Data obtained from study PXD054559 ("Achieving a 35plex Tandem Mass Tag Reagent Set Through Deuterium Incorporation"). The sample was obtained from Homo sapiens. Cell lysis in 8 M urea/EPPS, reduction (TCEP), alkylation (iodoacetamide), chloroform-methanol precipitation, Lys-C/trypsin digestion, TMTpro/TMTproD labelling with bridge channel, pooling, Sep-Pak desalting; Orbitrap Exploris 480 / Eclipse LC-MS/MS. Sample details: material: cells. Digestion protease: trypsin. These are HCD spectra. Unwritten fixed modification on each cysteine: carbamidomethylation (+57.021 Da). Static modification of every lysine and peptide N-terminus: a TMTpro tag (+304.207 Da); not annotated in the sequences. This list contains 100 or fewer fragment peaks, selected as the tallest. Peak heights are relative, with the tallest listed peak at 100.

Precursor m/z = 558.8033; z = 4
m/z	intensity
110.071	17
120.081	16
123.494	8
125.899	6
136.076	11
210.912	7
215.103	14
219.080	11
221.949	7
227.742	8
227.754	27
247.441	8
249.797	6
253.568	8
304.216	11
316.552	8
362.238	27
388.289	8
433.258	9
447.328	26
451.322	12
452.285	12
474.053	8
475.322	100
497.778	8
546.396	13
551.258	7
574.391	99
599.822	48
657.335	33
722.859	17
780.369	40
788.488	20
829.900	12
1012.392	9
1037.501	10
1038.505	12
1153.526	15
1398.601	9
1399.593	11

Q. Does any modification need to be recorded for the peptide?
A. No reportable modification.

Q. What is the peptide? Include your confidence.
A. GLVVDMDGFEEERK, probability 99%

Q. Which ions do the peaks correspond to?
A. 120.081 immonium F | 215.103 internal VD | 304.216 y_2(2+) | 362.238 b_1 | 433.258 y_4(2+) | 447.328 a_2 | 451.322 y_1 | 475.322 b_2 | 497.778 y_5(2+) | 546.396 a_3 | 574.391 b_3 | 599.822 y_7(2+) | 657.335 y_8(2+) | 722.859 y_9(2+) | 780.369 y_10(2+) | 788.488 b_5 | 829.900 y_11(2+)

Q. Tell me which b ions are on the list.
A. b1, b2, b3 and b5.

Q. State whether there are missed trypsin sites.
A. Yes; the enzyme missed 1, after R13.

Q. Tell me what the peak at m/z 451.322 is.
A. Peak at m/z 451.322, assigned y_1: the last residue (K), charge 1+.

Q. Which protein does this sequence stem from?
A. Alanine--tRNA ligase, cytoplasmic (AARS1, P49588), residues 433 to 446.